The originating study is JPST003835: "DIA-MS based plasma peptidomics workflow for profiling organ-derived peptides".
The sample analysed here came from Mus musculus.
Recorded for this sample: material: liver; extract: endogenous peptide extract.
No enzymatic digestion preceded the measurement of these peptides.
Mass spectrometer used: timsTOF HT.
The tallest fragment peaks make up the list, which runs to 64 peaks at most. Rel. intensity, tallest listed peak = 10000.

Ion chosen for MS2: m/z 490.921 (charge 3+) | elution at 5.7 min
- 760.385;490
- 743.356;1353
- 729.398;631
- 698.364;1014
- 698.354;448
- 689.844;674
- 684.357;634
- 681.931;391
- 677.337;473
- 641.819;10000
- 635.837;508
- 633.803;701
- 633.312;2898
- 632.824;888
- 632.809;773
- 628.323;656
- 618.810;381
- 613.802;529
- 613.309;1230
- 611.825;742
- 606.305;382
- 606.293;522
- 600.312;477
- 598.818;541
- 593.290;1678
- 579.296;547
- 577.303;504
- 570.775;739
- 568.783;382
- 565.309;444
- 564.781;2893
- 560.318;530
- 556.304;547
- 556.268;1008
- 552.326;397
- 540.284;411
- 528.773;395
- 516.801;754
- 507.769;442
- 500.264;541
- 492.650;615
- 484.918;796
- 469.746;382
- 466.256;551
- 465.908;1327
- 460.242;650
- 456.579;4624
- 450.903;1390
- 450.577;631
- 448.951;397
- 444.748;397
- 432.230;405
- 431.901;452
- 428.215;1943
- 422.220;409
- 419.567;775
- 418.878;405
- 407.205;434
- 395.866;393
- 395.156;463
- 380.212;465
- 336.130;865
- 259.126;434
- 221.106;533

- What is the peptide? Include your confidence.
  (pyro)-QHSKAAHKQEPGLG [0.99]

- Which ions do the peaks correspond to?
  b12²⁺ at 641.819, b12-NH3²⁺ at 633.312, b10²⁺ at 564.781, b7 at 743.356, b11²⁺ at 613.309, b13²⁺ at 698.364, b10-NH3²⁺ at 556.268, b3 at 336.130, precursor-H2O³⁺ at 484.918, b12-H2O²⁺ at 632.809, y12²⁺ at 611.825, b13-NH3²⁺ at 689.844, y9-NH3²⁺ at 460.242, b9²⁺ at 500.264, a2 at 221.106, b5-H2O²⁺ at 259.126, b6 at 606.305

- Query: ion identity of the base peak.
  The ion b12²⁺ gives the peak at m/z 641.819; it corresponds to the first 12 residues (QHSKAAHKQEPG), charge 2+.

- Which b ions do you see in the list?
  b3, b6, b7, b9, b10, b11, b12 and b13.

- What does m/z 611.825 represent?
  That peak, m/z 611.825, is y12²⁺: the last 12 residues (SKAAHKQEPGLG), charge 2+.